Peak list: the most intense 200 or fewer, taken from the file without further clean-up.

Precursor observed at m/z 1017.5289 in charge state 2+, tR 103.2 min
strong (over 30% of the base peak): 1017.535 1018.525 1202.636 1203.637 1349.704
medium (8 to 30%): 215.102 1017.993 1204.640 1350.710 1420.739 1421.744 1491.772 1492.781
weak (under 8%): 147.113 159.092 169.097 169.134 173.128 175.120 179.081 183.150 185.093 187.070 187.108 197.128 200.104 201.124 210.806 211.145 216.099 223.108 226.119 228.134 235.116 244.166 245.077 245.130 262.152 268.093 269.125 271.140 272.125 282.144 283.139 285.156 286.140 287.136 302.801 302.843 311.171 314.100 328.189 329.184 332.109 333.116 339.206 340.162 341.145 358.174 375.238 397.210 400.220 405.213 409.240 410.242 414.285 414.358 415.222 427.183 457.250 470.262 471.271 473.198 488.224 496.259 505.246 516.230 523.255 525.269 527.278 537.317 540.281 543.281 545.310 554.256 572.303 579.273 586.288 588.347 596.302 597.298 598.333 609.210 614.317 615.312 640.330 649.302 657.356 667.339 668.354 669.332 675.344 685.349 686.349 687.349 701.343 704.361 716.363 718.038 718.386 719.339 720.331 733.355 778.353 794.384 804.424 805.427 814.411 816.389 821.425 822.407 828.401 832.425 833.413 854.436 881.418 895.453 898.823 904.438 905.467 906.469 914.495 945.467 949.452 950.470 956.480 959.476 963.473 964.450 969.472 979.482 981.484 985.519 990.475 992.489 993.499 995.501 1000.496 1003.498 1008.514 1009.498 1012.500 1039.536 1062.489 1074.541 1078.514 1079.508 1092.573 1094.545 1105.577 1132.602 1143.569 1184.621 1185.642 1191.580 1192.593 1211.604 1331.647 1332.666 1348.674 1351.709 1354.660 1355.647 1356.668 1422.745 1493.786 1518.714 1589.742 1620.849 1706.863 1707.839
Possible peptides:
1. DVLSQAAFPLSTSENVLSR 99%
Mods: none | Elemental formula: C88H144N24O31 | Precursor mass error: +0.2 ppm | Intensity explained: 56% | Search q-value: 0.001 | Species: Mus musculus | Observed mass: 2033.043 Da | Cleavage: one end was not made by the enzyme
Labelled peaks:
173.13: internal LS-CO
175.12: y1
183.15: internal PL-CO
187.11: a2
200.10: internal QA
201.12: internal LS
211.15: internal PL
215.10: b2
216.10: internal SQ
245.13: internal FP
262.15: y2
269.13: internal SQA-H2O
271.14: internal QAA
287.14: internal SQA
311.17: internal LSQ-H2O
328.19: b3
329.18: internal LSQ
358.17: internal SQAA
375.24: y3
397.21: b4-H2O
400.22: internal LSQA
415.22: b4
525.27: b5-H2O
543.28: b5
588.35: y5
596.30: b6-H2O
597.30: b6-NH3
614.32: b6
657.36: a7
667.34: b7-H2O
675.34: y12++
685.35: b7
686.35: b7 isotope
687.35: b7 2nd isotope
804.42: y7
805.43: y7 isotope
814.41: b8-H2O
832.43: b8
905.47: y8
906.47: y8 isotope
992.49: y9
993.50: y9 isotope
1008.51: parent-H2O++
1105.58: y10
1184.62: y11-H2O
1202.64: y11
1203.64: y11 isotope
1204.64: y11 2nd isotope
1332.67: y12-NH3
1349.70: y12
1350.71: y12 isotope
1351.71: y12 2nd isotope
1420.74: y13
1421.74: y13 isotope
1422.75: y13 2nd isotope
1491.77: y14
1492.78: y14 isotope
1493.79: y14 2nd isotope
1706.86: y16

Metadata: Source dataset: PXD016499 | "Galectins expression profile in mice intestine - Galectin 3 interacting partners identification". The sample under study is from Mus musculus. Sample conditions: strain: C57BL/6; material: jejunum enterocytes. Protease used: trypsin. Spectra were acquired by HCD fragmentation.